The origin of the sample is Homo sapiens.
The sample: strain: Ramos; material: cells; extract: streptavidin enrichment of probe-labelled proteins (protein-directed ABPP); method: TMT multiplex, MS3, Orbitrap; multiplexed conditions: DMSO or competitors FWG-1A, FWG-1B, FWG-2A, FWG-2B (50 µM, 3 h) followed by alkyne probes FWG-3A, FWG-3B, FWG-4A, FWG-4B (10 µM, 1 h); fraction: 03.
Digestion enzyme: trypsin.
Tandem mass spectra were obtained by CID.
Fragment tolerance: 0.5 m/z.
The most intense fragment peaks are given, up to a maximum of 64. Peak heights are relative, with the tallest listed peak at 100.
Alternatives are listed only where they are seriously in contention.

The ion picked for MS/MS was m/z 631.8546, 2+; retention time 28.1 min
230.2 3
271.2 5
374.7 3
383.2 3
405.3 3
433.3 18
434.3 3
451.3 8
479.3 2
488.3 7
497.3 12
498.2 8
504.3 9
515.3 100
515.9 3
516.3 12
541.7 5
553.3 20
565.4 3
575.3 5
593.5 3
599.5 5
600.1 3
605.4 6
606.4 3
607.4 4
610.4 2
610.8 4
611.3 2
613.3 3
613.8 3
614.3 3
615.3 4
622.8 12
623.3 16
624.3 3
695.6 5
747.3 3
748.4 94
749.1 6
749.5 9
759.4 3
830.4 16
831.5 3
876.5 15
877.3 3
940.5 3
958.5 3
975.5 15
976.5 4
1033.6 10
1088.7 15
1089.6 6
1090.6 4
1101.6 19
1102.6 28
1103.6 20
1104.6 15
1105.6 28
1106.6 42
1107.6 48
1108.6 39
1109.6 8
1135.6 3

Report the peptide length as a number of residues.
Residue count: 8.

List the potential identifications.
[TMTpro]-QAEDQVLR (prob. 99%)

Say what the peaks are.
271.2 y2-NH3 | 405.3 a1 | 433.3 b1 | 434.3 b1 iso1 | 497.3 y4-H2O | 504.3 b2 | 515.3 y4 | 605.4 a3 | 613.3 y5-NH3 | 615.3 b3-H2O | 622.8 precursor-H2O(2+) | 748.4 b4 | 759.4 y6 | 830.4 y7 | 831.5 y7 iso1 | 876.5 b5 | 877.3 b5 iso1 | 958.5 b6-NH3 | 975.5 b6 | 976.5 b6 iso1 | 1088.7 b7 | 1089.6 b7 iso1

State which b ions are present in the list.
b1, b2, b4, b5, b6 and b7.